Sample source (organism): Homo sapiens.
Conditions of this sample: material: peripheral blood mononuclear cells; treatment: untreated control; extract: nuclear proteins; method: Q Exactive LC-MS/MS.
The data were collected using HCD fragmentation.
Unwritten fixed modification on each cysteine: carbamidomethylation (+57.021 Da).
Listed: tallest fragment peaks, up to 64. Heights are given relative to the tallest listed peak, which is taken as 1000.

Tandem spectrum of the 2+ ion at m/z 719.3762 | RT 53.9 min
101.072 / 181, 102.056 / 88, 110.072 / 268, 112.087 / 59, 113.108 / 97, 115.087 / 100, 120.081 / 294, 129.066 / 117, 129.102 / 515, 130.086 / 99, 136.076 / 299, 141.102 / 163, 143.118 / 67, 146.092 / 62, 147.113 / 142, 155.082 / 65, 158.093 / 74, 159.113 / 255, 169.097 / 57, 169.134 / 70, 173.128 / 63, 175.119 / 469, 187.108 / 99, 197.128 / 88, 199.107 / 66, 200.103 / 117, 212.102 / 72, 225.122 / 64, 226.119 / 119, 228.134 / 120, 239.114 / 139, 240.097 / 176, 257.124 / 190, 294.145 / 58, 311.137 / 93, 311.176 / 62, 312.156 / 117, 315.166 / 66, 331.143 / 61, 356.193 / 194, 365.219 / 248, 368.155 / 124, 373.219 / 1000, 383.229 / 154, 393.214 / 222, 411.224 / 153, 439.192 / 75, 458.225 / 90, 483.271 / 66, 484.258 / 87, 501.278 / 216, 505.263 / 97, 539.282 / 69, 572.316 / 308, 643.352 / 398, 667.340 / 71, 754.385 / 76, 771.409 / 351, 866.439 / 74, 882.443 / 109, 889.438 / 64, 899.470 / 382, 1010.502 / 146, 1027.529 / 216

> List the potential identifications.
[Gln->pyro-Glu]-QLSVQQQAAQPTR, 99%

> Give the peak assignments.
{"101.072": "immonium Q", "112.087": "immonium R-NH3", "158.093": "y1-NH3", "159.113": "internal SV-CO", "169.097": "internal SV-H2O", "175.119": "y1", "187.108": "internal SV", "197.128": "a2", "199.107": "internal PT", "200.103": "internal QA", "225.122": "b2", "226.119": "internal QP", "228.134": "internal VQ", "257.124": "internal QQ", "294.145": "b3-H2O", "312.156": "b3", "315.166": "internal SVQ", "356.193": "y3-NH3", "373.219": "y3", "383.229": "a4", "393.214": "b4-H2O", "411.224": "b4", "483.271": "y4-H2O", "501.278": "y4", "505.263": "y9-H2O(2+)", "539.282": "b5", "572.316": "y5", "643.352": "y6", "667.340": "b6", "754.385": "y7-NH3", "771.409": "y7", "866.439": "b8", "882.443": "y8-NH3", "899.470": "y8", "1010.502": "y9-NH3", "1027.529": "y9"}

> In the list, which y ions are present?
y1, y3, y4, y5, y6, y7, y8 and y9.

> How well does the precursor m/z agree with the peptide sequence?
By calculation the m/z is 719.3759, which means an error of +0.5 ppm.

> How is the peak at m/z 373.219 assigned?
The identity of the m/z 373.219 peak is y3: the last 3 residues (PTR), charge 1+.

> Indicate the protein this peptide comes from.
YTH domain-containing family protein 2 (YTHDF2, Q9Y5A9), residues 338 to 350.